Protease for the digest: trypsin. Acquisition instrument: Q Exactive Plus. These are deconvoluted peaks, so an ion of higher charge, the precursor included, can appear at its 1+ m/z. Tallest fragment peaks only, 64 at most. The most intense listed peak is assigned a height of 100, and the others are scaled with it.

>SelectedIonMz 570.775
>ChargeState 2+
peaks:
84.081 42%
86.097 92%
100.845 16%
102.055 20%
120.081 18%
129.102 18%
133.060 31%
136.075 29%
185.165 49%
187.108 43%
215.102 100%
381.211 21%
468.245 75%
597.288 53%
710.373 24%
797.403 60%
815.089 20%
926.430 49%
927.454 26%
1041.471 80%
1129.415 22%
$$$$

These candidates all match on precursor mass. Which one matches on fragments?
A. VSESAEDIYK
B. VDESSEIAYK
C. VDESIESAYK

C

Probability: 99%
Marked peaks: 84.081 immonium K-NH3 | 86.097 immonium L/I | 102.055 immonium E | 129.102 y1-H2O+ | 136.075 immonium Y | 187.108 a2+ | 215.102 b2+ | 381.211 y3+ | 468.245 y4+ | 597.288 y5+ | 710.373 y6+ | 797.403 y7+ | 926.430 y8+ | 1041.471 y9+